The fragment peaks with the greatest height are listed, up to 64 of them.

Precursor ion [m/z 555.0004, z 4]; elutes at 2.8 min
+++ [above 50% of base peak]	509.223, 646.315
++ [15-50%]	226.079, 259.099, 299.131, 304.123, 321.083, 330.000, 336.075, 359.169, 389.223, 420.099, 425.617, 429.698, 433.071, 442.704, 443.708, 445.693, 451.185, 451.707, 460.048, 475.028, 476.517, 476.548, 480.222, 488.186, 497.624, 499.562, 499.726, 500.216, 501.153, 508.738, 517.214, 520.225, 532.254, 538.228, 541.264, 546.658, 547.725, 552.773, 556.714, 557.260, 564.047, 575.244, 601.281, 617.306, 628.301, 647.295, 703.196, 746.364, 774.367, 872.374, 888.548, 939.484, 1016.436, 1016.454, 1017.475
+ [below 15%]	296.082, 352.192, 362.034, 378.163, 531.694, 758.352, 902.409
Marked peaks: 646.315 (y(7)); 774.367 (b(8)); 226.079 (b(3)-NH3); 746.364 (a(8)); 500.216 (b(10)-NH3++); 872.374 (y(9)-NH3); 1017.475 (y(10)); 557.260 (b(11)++); 1016.454 (b(10)); 628.301 (y(7)-H2O); 442.704 (b(9)-H2O++); 508.738 (b(10)++); 601.281 (y(12)++); 451.707 (b(9)++); 499.726 (b(10)-H2O++); 902.409 (b(9))
Proposed peptide: GGQVHHGTQNPSQDQGNSPSGK (fairly confident, 90%)
Mods: none
Chemical formula: C88H137N33O35
Calculated mass: 2215.9955 Da
Precursor mass error: -10.4 ppm
Explained intensity: 28%
Bond coverage: 6 of 21
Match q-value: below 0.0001
Precursor neutral mass: 2215.972 Da
Order not shown by the fragments: G1-T8, Q13-Q15, G16-K22

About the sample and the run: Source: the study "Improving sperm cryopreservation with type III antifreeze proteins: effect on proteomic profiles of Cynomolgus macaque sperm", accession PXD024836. Experimental condition: organism: Macaca fascicularis; material: sperm. Proteins were cut into peptides with trypsin. The experiment used timsTOF Pro as its mass spectrometer.